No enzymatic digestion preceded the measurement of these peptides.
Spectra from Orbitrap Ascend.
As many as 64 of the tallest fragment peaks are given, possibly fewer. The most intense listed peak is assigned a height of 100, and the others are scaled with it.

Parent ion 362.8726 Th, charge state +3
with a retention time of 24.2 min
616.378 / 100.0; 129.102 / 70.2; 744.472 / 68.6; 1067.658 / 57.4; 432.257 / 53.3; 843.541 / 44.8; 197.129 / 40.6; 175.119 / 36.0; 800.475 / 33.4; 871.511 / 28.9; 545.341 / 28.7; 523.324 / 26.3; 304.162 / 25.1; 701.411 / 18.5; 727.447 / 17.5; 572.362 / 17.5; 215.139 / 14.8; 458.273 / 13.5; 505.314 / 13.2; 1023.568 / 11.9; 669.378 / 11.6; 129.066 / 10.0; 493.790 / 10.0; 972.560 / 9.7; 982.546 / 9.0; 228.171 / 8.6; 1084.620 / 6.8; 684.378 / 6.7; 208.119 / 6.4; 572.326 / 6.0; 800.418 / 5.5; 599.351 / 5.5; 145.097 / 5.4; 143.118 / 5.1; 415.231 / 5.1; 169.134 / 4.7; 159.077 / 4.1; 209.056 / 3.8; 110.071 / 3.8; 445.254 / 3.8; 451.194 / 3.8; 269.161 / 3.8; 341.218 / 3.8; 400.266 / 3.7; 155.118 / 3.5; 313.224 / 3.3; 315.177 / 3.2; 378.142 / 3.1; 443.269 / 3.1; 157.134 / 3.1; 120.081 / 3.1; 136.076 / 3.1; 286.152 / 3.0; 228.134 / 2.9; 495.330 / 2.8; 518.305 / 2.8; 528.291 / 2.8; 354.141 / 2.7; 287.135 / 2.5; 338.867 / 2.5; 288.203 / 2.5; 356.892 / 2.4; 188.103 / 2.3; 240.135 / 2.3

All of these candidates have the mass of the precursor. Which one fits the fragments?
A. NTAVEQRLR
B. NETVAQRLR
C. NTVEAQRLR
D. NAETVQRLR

The answer is A, NTAVEQRLR.

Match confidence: strong, 90%
Competing matches: SQAVREQLR [very weak, 10%]
Peak assignments for the leading candidate:
- 175.119: y1 +R
- 288.203: y2 +L
- 572.362: y4 +QR
- 701.411: y5 +E
- 800.475: y6 +V
- 871.511: y7 +A
- 972.560: y8 +T
- 287.135: b3 +NTA
- 684.378: y5-17
- 188.103: a2
Probable second peptide in the scan: EIVKAIKER, 3+, precursor 362.56. Ions: y2 304.162, y3 432.257, y4 545.341, y5 616.378, y6 744.472, y7 843.541